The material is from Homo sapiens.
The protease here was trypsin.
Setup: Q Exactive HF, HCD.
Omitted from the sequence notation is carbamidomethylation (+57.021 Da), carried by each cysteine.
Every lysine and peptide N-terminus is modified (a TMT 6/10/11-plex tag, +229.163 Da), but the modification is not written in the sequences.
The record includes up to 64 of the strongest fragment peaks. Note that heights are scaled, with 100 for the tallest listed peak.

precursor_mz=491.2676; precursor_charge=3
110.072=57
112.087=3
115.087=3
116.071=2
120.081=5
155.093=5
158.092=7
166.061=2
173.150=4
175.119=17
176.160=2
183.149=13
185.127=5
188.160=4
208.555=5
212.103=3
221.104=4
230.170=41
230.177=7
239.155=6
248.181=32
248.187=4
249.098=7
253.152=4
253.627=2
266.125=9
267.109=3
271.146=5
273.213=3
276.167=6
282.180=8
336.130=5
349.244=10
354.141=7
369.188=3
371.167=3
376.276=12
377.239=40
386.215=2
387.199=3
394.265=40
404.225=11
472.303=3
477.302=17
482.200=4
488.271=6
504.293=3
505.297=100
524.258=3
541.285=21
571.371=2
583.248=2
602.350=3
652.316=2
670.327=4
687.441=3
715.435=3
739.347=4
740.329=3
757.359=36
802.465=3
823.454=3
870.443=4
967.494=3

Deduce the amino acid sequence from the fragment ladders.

Given a precursor m/z of 491.2676 and a charge of 3+, the neutral mass equals 1470.781 Da.

y ladder, starting at 19.018 for water plus a proton, read from the C-terminus:
y1 175.119: +156.101 = R
y2 276.167: +101.048 = T
y3 404.225: +128.058 = Q
y4 541.285: +137.060 = H
y5 670.327: +129.042 = E
y6 757.359: +87.032 = S
y7 870.443: +113.084 = L/I
y8 967.494: +97.051 = P
The gap from the last y ion to the whole peptide (MH+) is 504.29, which corresponds to a gap that fits F + Q, after taking off the terminal +229.16 (order open)

b ions in order from the N-terminus, measured from a proton (1.007):
b1 377.239: +376.232 = F with the terminal +229.16
b2 505.297: +128.058 = Q
b3 602.350: +97.053 = P
b4 715.435: +113.085 = L/I
b5 802.465: +87.030 = S

The peptide comes out as FQPISEHQTR, calculated mass 1470.778 Da. Telling L from I takes more than these masses.

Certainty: confident, 99%
Fragment ions: {"imm H": 110.072, "imm R-NH3": 112.087, "imm F": 120.081, "y1-NH3+": 158.092, "y1+": 175.119, "cleaved tag": 230.170, "EH-H2O internal": 249.098, "HQ internal": 266.125, "EH internal": 267.109, "y4++": 271.146, "y2+": 276.167, "SEH-H2O internal": 336.130, "a1+": 349.244, "SEH internal": 354.141, "b1+": 377.239, "y3-H2O+": 386.215, "y3-NH3+": 387.199, "y3+": 404.225, "a2+": 477.302, "SEHQ internal": 482.200, "b2-NH3+": 488.271, "b2+": 505.297, "y4-NH3+": 524.258, "y4+": 541.285, "b3+": 602.350, "y5-H2O+": 652.316, "y5+": 670.327, "a4+": 687.441, "b4+": 715.435, "y6-H2O+": 739.347, "y6-NH3+": 740.329, "y6+": 757.359, "b5+": 802.465, "y7+": 870.443, "y8+": 967.494}